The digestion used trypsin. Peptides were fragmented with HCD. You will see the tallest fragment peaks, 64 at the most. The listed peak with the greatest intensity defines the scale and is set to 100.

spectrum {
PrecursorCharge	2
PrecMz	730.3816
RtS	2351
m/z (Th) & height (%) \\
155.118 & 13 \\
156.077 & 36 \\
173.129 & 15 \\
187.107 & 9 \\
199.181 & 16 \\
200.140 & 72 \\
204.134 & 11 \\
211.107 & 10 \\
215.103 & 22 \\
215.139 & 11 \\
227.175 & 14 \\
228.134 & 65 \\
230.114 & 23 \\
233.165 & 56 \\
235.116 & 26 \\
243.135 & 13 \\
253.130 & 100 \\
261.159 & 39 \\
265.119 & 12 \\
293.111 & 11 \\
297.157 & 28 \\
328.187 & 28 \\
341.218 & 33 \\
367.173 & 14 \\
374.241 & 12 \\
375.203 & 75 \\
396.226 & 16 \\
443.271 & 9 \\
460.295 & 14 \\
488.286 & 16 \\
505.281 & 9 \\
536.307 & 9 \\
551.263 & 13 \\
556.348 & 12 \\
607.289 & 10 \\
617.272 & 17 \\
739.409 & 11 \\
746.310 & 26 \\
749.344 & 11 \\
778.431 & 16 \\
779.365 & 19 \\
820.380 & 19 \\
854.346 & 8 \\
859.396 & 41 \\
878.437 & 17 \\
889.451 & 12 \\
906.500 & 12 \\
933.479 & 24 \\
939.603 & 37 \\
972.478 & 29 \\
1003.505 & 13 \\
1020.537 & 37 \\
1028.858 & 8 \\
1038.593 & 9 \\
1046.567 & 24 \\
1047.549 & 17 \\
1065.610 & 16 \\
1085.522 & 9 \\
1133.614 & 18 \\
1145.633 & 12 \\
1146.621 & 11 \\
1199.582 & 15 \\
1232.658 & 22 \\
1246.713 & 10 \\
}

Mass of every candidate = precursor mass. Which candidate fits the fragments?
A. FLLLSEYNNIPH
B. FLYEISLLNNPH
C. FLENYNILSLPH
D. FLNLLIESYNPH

D fits best. b and y ions that find a matching peak: 5 for A, 5 for B, 4 for C and 10 for D.

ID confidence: confident
Peak labels:
y(2) 253.130
b(3) 375.203
a(2) 233.165
y(7) 859.396
b(2) 261.159
y(1) 156.077
internal LNL 341.218
y(8) 972.478
y(6) 746.310
y(5) 617.272
b(4) 488.286
y(3) 367.173
a(4) 460.295